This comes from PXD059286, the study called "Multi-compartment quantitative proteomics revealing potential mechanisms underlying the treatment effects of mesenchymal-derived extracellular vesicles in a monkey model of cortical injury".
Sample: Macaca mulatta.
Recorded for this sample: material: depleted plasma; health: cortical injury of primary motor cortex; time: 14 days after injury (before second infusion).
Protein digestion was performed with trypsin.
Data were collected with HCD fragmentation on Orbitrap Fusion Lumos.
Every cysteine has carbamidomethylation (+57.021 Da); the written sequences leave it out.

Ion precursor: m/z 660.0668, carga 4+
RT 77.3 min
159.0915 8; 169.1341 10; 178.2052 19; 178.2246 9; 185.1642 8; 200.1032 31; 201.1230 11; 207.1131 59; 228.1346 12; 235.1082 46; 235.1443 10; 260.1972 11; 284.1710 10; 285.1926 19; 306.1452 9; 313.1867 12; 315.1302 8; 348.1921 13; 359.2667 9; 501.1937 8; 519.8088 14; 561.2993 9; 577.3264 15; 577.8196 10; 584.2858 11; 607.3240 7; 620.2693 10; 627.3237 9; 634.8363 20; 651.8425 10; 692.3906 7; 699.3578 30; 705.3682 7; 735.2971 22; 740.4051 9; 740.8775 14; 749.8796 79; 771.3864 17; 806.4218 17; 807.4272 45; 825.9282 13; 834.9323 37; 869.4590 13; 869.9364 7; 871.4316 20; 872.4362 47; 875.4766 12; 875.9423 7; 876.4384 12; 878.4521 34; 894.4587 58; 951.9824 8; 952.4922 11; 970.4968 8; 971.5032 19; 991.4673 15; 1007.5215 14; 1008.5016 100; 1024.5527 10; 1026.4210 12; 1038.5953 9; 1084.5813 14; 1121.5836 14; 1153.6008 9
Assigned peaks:
| m/z | ion |
|---|---|
| 284.1710 | y2 +HK |
| 627.3237 | y6 |
| 740.4051 | y7 +L |
| 1038.5953 | y10 +GLK |
| 519.8088 | y10²⁺ |
| 577.3264 | y11²⁺ +N(deam) |
| 634.8363 | y12²⁺ +D |
| 699.3578 | y13²⁺ +E |
| 749.8796 | y14²⁺ +T |
| 806.4218 | y15²⁺ +L |
| 834.9323 | y16²⁺ +G |
| 878.4521 | y17²⁺ +S |
| 951.9824 | y18²⁺ +F |
| 235.1082 | b2 +AY |
| 306.1452 | b3 +A |
| 620.2693 | b6 +ENA |
| 735.2971 | b7 +D |
| 1026.4210 | b10 +FSG |
| 740.8775 | y14-H2O²⁺ |
| 825.9282 | y16-H2O²⁺ |
| 869.9364 | y17-NH3²⁺ |
| 207.1131 | a2 |
| 201.1230 | internal LS |
| 315.1302 | internal AEN |
| 952.4922 | y18²⁺ iso1 |
Top hit: AYAENADFSGLTEDN(deam)GLKLSNAAHK
Reliability: confident, 98%
Calculated monoisotopic mass: 2636.2354 Da | Error: +1.0 ppm | Share of listed intensity explained: 43% | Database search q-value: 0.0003 | Neutral mass: 2636.238 Da